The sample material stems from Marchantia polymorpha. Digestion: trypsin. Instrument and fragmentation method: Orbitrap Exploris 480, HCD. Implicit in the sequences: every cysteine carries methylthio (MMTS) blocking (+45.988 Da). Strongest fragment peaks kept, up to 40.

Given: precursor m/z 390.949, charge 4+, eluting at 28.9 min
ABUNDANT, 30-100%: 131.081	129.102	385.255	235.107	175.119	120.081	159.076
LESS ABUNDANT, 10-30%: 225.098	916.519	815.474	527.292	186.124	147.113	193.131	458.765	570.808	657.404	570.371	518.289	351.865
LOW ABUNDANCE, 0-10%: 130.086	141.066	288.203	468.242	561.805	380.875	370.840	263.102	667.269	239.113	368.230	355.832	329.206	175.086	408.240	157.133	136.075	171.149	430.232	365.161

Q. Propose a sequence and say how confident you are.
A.
* SADFSHTGTSGKPLR - 99%

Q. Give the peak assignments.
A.
m/z 120.081: imm. F
m/z 131.081: a2
m/z 141.066: b2-H2O
m/z 159.076: b2
m/z 175.119: y1
m/z 186.124: GK internal
m/z 193.131: y3^2
m/z 225.098: SH internal
m/z 235.107: FS internal
m/z 239.113: HT internal
m/z 263.102: DF internal
m/z 288.203: y2
m/z 329.206: y6^2
m/z 351.865: y10^3
m/z 368.230: y3-NH3
m/z 380.875: y11^3
m/z 385.255: y3
m/z 408.240: y8^2
m/z 458.765: y9^2
m/z 468.242: y13^3
m/z 518.289: y10-H2O^2
m/z 527.292: y10^2
m/z 561.805: y11-H2O^2
m/z 570.371: y5
m/z 570.808: y11^2
m/z 657.404: y6
m/z 815.474: y8
m/z 916.519: y9

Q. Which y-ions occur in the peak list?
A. y1, y2, y3, y5, y6, y8, y9, y10, y11 and y13.